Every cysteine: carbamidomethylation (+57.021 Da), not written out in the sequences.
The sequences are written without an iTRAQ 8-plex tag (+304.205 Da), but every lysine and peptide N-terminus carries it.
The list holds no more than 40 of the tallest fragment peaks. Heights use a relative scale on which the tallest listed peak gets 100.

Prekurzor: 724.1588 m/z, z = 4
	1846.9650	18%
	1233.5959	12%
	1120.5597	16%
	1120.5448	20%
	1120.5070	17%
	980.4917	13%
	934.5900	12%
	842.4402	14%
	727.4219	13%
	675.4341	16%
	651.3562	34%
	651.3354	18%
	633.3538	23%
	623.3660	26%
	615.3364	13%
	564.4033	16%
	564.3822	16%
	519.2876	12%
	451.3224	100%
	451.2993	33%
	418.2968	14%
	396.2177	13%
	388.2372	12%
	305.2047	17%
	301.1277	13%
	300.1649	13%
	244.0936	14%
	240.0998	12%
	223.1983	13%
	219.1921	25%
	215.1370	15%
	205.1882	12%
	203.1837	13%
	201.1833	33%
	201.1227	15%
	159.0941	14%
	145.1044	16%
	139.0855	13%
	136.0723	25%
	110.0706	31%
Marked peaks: y1 +K (451.3224), y2 +I (564.4033), y5 +LEQ (934.5900), b4 (651.3562), b8 (1120.5448), b13(2+) (842.4402), b14 +Y (1846.9650), y3-17 (675.4341), b4-18 (633.3538), a4 (623.3660), imm(H) (110.0706)
Top candidate: TTGSPENEILTVHYLLEQIK
ID confidence: strong
Elemental formula: C116[13C]14H213N31[15N]2O40; Monoisotopic mass: 2892.6058 Da; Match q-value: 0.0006

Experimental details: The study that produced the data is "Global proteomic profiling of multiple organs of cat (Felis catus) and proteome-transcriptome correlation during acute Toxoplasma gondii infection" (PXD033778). The sample was sourced from Felis catus. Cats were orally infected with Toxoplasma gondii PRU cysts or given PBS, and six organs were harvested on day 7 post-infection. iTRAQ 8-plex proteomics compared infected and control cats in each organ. The sample: time: 7 days post-infection. Cleaved with trypsin. What were the spectra measured on? TripleTOF 5600.